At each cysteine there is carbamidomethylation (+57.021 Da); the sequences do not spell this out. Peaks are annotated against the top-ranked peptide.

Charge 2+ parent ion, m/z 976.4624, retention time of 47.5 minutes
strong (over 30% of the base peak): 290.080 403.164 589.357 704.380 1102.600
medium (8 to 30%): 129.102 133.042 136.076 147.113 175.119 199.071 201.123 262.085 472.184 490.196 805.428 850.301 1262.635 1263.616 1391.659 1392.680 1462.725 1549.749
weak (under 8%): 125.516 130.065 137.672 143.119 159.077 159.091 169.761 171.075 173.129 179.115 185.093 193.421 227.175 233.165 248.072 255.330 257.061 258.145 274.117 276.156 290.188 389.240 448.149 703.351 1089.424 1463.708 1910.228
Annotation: y1 = 147.113, y2 = 276.156, y3 = 389.240, y5 = 589.357, y6 = 704.380, y7 = 805.428, y10 = 1102.600, y11 = 1262.635, y12 = 1391.659, y13 = 1462.725, y14 = 1549.749, b2 = 290.080, b3 = 403.164, b4 = 490.196, b7 = 850.301, y1-H2O = 129.102, y2-H2O = 258.145, b4-H2O = 472.184, a1 = 133.042, a2 = 262.085, int SA = 159.077, int LS-CO = 173.129, int PS = 185.093, int LS = 201.123, int LL = 227.175, int SAEC = 448.149
Candidate: CELSAECPSLTDSLLEK 99%
PTMs: only the fixed ones; Theoretical neutral mass: 1950.8914 Da; Precursor error: +9.6 ppm; Matched intensity: 76%; Backbone bonds with an ion: 12 of 16; Protein match: Beta-crystallin B3 (CRYBB3, P26998); Species: Homo sapiens; Precursor neutral mass: 1950.910 Da; Order not shown by the fragments: C1-E2, P8-L10, S13-L14

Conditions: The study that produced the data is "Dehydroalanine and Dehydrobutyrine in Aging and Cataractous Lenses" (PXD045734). The sample material stems from Homo sapiens. Recorded for this sample: material: lens fiber cells; extract: urea-insoluble fraction; lens region: inner nucleus. Digested with trypsin. Measured on Q Exactive (HCD).